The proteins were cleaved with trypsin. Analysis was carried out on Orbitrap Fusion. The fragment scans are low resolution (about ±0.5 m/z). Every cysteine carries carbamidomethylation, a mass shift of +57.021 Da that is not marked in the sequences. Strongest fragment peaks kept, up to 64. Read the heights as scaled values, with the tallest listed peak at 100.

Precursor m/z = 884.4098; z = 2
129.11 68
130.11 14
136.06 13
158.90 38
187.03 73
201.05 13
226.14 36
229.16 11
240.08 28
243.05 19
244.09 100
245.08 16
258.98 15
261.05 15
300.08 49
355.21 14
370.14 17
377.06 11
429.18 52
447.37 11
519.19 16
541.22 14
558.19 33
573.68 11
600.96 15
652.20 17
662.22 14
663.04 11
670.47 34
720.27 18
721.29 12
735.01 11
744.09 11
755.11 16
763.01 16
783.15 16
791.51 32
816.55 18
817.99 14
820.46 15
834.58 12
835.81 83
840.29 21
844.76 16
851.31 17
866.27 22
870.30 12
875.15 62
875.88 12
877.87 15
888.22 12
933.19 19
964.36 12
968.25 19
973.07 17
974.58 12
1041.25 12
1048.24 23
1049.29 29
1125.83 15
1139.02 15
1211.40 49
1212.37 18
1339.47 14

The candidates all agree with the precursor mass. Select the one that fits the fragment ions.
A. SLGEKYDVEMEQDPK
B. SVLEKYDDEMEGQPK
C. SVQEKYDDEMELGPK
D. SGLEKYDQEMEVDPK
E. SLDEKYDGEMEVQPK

B
b and y ions matched: 4 for A, 16 for B, 6 for C, 2 for D and 7 for E.

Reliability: 99%
Assignments: 129.11 [y1-H2O], 136.06 [immonium Y], 158.90 [a2], 187.03 [b2], 226.14 [y2-H2O], 244.09 [y2], 300.08 [b3], 355.21 [y3-NH3], 429.18 [y4 or b4], 541.22 [y5-NH3], 558.19 [y5], 670.47 [y11++ or b11++], 720.27 [b6], 735.01 [y12++], 791.51 [y13++], 875.15 [parent-H2O++], 933.19 [y8], 1048.24 [y9], 1211.40 [y10], 1212.37 [y10 13C], 1339.47 [y11 or b11]